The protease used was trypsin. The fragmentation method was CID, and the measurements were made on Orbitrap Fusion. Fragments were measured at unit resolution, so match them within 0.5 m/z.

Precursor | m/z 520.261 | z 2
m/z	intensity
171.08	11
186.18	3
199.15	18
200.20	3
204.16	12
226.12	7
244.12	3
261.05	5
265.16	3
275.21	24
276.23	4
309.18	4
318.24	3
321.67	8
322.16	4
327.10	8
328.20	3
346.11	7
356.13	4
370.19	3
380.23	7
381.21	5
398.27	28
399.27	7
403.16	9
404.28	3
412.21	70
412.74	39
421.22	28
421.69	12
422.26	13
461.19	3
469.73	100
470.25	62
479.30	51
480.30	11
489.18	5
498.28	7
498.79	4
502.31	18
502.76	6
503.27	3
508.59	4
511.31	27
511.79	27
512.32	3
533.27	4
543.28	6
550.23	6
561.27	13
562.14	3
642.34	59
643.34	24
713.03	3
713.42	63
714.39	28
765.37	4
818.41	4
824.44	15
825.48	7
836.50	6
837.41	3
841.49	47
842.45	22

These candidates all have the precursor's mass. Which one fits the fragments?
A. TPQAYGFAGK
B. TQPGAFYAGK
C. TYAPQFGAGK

Best fit: A
The counts of b and y ions that match are 16 for A, 8 for B and 8 for C.

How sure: 99%
What each peak is:
a2+	171.08
y2-H2O+	186.18
b2+	199.15
y2+	204.16
y3+	275.21
b3-H2O+	309.18
y6++	321.67
b3+	327.10
a4+	370.19
b4-H2O+	380.23
b4+	398.27
b4+ iso1	399.27
y8++	421.22
y4+	422.26
y9++	469.73
y5+	479.30
y5+ iso1	480.30
parent-H2O++	511.31
a5+	533.27
b5-H2O+	543.28
b5+	561.27
b5+ iso1	562.14
y6+	642.34
y6+ iso1	643.34
y7+	713.42
y7+ iso1	714.39
b7+	765.37
b8-H2O+	818.41
y8-NH3+	824.44
y8-NH3+ iso1	825.48
b8+	836.50
b8+ iso1	837.41
y8+	841.49
y8+ iso1	842.45